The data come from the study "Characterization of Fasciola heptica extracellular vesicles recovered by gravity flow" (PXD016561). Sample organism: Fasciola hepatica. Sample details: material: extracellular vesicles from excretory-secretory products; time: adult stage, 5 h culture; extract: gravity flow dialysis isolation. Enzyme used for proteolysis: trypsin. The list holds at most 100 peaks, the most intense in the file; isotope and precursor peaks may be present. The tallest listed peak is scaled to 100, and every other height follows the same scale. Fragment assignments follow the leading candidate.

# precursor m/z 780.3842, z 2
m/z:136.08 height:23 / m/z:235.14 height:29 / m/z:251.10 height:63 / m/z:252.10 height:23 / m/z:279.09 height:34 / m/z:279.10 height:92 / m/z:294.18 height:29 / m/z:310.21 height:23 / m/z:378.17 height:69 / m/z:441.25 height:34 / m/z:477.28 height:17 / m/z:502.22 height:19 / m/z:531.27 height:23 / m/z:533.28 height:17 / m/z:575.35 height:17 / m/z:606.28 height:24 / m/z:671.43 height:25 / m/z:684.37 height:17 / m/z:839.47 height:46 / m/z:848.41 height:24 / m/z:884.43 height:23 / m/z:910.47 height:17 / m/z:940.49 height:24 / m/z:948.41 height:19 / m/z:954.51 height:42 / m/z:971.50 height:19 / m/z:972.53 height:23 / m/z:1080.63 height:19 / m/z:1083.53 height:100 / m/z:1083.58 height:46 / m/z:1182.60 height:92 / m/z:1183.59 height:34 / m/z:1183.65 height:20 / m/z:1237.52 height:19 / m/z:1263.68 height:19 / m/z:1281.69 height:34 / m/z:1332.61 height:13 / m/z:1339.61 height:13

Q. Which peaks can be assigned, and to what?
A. y2 +FK 294.18 | y3 +F 441.25 | y7 839.47 | y8 +D 954.51 | y9 +E 1083.53 | y10 +V 1182.60 | y11 +V 1281.69 | b2 +DY 279.10 | b3 +V 378.17 | b5 +VE 606.28 | y9-18^2+ 533.28 | y11-18 1263.68 | a2 251.10

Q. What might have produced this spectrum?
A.
1. DYVVEDGDIIFFK - 0.99